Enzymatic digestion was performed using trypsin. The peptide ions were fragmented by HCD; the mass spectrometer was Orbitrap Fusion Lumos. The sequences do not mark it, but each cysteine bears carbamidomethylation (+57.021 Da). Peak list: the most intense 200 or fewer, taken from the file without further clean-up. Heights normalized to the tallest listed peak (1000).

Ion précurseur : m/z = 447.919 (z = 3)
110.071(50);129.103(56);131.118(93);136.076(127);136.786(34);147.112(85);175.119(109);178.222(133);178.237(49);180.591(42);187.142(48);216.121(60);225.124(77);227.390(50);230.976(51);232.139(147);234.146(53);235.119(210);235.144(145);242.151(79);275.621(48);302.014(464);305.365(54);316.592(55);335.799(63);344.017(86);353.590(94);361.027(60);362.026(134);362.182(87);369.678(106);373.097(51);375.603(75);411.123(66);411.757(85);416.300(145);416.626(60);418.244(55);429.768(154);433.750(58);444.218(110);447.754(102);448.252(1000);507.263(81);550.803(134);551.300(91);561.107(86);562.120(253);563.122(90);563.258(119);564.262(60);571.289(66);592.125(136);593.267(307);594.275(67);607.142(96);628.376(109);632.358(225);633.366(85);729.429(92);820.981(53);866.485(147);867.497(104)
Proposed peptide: IQPHHTPDLRK
Chance of being right: 0.99
PTMs: none
Formula: C59H96N20O16
Calculated monoisotopic mass: 1340.7313 Da
Intensity explained: 15%
Backbone bonds with an ion: 6 of 10
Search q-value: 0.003
Precursor neutral mass: 1340.735 Da
Order not fixed by the main ion series: I1-Q2, P3-H4, P7-D8, L9-R10
Ion assignments: [(866.49, "y7"), (416.30, "y3"), (550.80, "y9^2+"), (628.38, "y5"), (729.43, "y6"), (551.30, "y9^2+ isotope"), (147.11, "y1"), (242.15, "b2"), (225.12, "b2-NH3"), (433.75, "y7^2+"), (129.10, "y1-H2O"), (110.07, "H immonium")]